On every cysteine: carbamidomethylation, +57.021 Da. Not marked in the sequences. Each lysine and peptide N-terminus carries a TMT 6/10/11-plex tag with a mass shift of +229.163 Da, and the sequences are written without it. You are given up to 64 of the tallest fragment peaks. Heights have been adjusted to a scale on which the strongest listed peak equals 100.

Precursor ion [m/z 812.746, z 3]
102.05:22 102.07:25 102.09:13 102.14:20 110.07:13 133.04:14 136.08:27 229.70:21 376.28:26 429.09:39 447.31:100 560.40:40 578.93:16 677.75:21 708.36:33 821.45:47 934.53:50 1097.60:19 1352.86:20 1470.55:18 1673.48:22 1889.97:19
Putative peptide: YWELIYEDCM[Oxidation]DLIAK (99%)
Intensity explained: 57%
Bond coverage: 7 of 14
Precursor neutral mass: 2435.216 Da
Fragment annotation: 376.28 -> y1; 447.31 -> y2; 560.40 -> y3; 708.36 -> b3; 821.45 -> b4; 934.53 -> b5; 1097.60 -> b6; 133.04 -> immonium C(cam); 136.08 -> immonium Y

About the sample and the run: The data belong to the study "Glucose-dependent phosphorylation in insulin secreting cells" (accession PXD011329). Source organism: Rattus norvegicus. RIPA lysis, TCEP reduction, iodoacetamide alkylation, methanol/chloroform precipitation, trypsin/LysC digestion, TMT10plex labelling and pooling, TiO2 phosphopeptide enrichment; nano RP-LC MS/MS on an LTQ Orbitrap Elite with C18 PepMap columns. Digest: trypsin. The experiment used LTQ Orbitrap Elite as its mass spectrometer.